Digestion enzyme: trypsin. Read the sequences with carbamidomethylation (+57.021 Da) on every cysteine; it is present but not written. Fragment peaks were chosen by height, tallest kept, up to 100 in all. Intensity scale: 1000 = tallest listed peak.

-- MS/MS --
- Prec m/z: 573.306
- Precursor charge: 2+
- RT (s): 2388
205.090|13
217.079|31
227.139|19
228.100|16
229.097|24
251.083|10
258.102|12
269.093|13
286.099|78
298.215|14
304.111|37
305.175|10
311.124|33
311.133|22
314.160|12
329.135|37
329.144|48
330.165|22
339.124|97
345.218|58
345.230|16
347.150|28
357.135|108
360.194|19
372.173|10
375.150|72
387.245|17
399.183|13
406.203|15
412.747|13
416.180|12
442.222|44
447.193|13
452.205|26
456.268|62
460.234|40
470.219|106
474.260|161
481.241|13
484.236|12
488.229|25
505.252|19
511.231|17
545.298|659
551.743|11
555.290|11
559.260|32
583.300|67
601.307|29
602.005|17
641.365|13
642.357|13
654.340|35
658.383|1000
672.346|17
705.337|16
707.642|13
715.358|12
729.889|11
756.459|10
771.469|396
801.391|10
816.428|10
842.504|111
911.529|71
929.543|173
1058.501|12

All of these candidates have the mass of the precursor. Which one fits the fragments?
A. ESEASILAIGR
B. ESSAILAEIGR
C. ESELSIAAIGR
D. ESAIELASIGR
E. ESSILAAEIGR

B fits best.

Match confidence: 0.99
Explained peaks: y6 (658.383); y5 (545.298); y7 (771.469); y9 (929.543); y4 (474.260); y8 (842.504); b4-H2O (357.135); b5-H2O (470.219); b3-H2O (286.099); b4 (375.150); y9-H2O (911.529); b6-H2O (583.300); y9-H2O^2 (456.268); a5 (460.234); b3 (304.111); b7-H2O (654.340); b2 (217.079); b6 (601.307); a4 (347.150); b5 (488.229); b7 (672.346); y3 (345.230); y8-H2O^2 (412.747); y6-NH3 (641.365); b8 (801.391)